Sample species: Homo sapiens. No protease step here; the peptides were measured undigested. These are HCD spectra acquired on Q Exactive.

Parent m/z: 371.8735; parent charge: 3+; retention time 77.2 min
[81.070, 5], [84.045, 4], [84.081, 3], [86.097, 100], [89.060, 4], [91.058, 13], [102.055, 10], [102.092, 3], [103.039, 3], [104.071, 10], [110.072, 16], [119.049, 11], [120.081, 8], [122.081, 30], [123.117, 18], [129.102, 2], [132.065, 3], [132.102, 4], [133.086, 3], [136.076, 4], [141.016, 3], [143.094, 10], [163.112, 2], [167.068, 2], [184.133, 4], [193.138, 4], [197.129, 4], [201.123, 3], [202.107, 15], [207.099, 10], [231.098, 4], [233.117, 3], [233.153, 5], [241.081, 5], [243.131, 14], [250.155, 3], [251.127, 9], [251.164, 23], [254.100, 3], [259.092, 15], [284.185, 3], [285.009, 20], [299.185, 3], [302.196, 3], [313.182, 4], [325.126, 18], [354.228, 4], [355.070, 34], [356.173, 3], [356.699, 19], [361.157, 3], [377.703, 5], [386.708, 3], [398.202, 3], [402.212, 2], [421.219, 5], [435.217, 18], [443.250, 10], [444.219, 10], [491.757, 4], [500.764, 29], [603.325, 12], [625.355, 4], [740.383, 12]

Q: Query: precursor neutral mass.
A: M = (m/z − 1.00728) × 3 = 1112.599 Da.

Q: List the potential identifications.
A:
1. IDARIFHEL: 0.95

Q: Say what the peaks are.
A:
m/z 84.05: imm. E-H2O
m/z 86.10: imm. L/I
m/z 102.06: imm. E
m/z 110.07: imm. H
m/z 120.08: imm. F
m/z 132.10: y1
m/z 201.12: a2
m/z 243.13: y2-H2O
m/z 398.20: y3
m/z 443.25: y7^2+
m/z 491.76: b8^2+
m/z 500.76: y8^2+

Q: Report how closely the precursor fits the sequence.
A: That is an error of +0.7 ppm, since the calculated m/z is 371.8732.

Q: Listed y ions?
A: y1, y3, y7 and y8.

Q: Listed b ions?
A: b8.